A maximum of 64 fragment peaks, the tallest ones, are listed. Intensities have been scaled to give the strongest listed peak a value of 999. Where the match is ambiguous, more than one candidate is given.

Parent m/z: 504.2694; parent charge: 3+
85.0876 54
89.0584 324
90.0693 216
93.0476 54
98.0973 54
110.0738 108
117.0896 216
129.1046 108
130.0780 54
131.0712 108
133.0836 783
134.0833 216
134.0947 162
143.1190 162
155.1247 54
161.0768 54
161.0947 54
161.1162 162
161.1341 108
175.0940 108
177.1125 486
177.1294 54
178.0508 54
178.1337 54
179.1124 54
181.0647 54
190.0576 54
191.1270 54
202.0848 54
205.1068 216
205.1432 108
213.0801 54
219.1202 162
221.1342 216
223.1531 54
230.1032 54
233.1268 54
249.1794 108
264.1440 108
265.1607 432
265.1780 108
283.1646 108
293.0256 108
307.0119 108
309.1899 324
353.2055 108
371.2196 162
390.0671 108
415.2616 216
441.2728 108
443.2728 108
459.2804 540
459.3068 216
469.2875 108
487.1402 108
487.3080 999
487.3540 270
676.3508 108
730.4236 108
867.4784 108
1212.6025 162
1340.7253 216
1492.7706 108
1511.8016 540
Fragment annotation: 110.07 H immonium, 129.10 y1-H2O, 143.12 a1, 265.16 b4++, 487.35 y4, 730.42 y6, 867.48 y7, 1212.60 y10, 1340.73 y11
Best hit: [Carbamidomethyl]-IKETDHDQAIRK
Est. probability: 0.25
Next best: IK[Carbamidomethyl]ETDHDQAIRK [0.05]; anything else [0.70]
These differ only in where the modification sits.
Neutral mass: 1509.786 Da

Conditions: Sample conditions: organism: Helicobacter pylori. Proteins were cut into peptides with trypsin.